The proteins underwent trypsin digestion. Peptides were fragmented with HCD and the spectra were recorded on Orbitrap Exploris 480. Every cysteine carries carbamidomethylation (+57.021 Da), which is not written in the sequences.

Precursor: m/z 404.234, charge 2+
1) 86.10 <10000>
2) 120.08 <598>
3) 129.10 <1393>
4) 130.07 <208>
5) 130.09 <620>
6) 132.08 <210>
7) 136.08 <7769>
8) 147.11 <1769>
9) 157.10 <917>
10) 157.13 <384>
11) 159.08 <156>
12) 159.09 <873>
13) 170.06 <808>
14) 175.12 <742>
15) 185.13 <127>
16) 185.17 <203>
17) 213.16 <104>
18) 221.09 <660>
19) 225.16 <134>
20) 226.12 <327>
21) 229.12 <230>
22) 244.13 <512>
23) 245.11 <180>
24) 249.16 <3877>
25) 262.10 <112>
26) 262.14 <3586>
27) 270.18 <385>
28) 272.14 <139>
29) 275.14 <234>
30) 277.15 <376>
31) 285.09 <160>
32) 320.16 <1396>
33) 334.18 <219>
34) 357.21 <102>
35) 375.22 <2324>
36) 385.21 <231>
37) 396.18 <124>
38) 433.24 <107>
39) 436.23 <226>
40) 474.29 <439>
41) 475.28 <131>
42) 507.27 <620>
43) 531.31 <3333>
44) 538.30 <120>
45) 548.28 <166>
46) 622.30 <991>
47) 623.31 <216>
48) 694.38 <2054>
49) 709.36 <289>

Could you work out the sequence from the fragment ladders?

The precursor is at m/z 404.234, its charge is 2+, and its neutral mass is 806.453 Da.

The y series is read from the C-terminus and starts from water plus a proton (19.018):
y1 147.11: +128.09 = K
y2 262.14: +115.03 = D
y3 375.22: +113.08 = L/I
y4 474.29: +99.07 = V
y5 531.31: +57.02 = G
y6 694.38: +163.07 = Y
Last y -> MH+ (whole peptide): 113.08 = L/I

Start at 1.007 (a proton) and follow the b series from the N-terminus:
b2 277.15: +276.14 = a gap that could be L/I + Y
b3 334.18: +57.03 = G
b4 433.24: +99.06 = V
What is left from the last b ion to MH+ less water: 356.21 = a stretch that the mass alone does not identify

Result: LYGVIDK, 806.454 Da (calculated). The steps do not tell L from I, so the letters chosen there are not shown by the ladders.

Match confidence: 0.99
Fragment annotation: 147.11 (y1 +K); 262.14 (y2 +D); 375.22 (y3 +I); 474.29 (y4 +V); 531.31 (y5 +G); 694.38 (y6 +Y); 277.15 (b2 +LY); 334.18 (b3 +G); 433.24 (b4 +V); 129.10 (y1-H2O); 130.09 (y1-NH3); 244.13 (y2-H2O); 245.11 (y2-NH3); 357.21 (y3-H2O); 249.16 (a2); 157.10 (int. GV); 185.17 (int. VI-CO); 213.16 (int. VI); 221.09 (int. YG); 229.12 (int. ID); 270.18 (int. GVI); 320.16 (int. YGV); 385.21 (int. GVID); 86.10 (immonium L/I); 136.08 (immonium Y)